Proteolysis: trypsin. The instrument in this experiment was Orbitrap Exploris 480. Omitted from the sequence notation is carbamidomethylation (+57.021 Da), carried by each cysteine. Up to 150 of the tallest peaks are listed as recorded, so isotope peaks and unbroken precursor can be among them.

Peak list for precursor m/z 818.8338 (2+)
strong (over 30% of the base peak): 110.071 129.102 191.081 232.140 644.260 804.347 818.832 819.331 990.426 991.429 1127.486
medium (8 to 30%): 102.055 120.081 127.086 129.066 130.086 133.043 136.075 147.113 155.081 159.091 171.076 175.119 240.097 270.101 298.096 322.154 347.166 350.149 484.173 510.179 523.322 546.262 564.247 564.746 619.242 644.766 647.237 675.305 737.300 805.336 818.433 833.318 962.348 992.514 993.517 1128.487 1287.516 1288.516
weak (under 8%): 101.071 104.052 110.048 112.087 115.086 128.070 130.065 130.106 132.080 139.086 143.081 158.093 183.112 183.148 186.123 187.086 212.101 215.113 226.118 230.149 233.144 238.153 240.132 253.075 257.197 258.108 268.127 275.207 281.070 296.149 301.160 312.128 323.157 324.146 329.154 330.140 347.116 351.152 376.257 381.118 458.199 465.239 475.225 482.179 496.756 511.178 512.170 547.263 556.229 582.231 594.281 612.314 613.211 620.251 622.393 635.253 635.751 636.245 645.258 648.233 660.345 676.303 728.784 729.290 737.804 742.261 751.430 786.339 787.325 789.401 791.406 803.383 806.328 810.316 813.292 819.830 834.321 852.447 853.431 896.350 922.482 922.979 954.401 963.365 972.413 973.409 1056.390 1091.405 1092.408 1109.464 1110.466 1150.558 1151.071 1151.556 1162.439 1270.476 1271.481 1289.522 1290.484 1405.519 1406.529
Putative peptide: YWCHWEEAQN(+0.98)GR, confident
Calculated mass: 1635.6525 Da
Precursor error: +0.3 ppm
Explained intensity: 67%
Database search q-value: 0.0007
Residues the ladder does not order: none
Fragment ions: 232.140 [y2]; 990.426 [y8]; 804.347 [y7]; 1127.486 [y9]; 818.832 [parent^2]; 819.331 [parent^2 iso1]; 110.071 [imm. H]; 644.260 [y10^2]; 991.429 [y8 iso1]; 1287.516 [y10]; 350.149 [b2]; 322.154 [a2]; 564.247 [y9^2]; 298.096 [internal-CH]; 347.166 [y3]; 136.075 [imm. Y]; 675.305 [y6]; 1128.487 [y9 iso1]; 546.262 [y5]; 510.179 [b3]; 1288.516 [y10 iso1]; 133.043 [imm. C(cam)]; 644.766 [y10^2 iso1]; 564.746 [y9^2 iso1]; 647.237 [b4]; 619.242 [a4]; 833.318 [b5]; 737.300 [y11^2]; 270.101 [internal-CH-CO]; 175.119 [y1]; 159.091 [imm. W]; 484.173 [internal-WCH]; 102.055 [imm. E]; 635.751 [y10-NH3^2]; 324.146 [internal-HW]; 737.804 [y11^2 iso1]; 475.225 [y4]; 1405.519 [b10]; 329.154 [y6-H2O^2]; 1091.405 [b7]; 233.144 [y2 iso1]; 810.316 [parent-NH3^2]; 158.093 [y1-NH3]; 786.339 [y7-H2O]; 635.253 [y10-H2O^2]; 973.409 [y8-NH3]; 296.149 [internal-HW-CO]; 834.321 [b5 iso1]; 351.152 [b2 iso1]; 676.303 [y6 iso1]; 330.140 [y3-NH3]; 1162.439 [b8]; 511.178 [b3 iso1]; 1406.529 [b10 iso1]; 101.071 [imm. Q]; 728.784 [y11-NH3^2]; 729.290 [y11-NH3^2 iso1]; 547.263 [y5 iso1]; 323.157 [a2 iso1]; 458.199 [y4-NH3]; 819.830 [parent^2 iso2]; 347.116 [internal-WC]; 215.113 [y2-NH3]; 112.087 [imm. R-NH3]; 1092.408 [b7 iso1]; 620.251 [a4 iso1]; 787.325 [y7-NH3]; 1289.522 [y10 iso2]; 582.231 [internal-HWEE]; 972.413 [y8-H2O]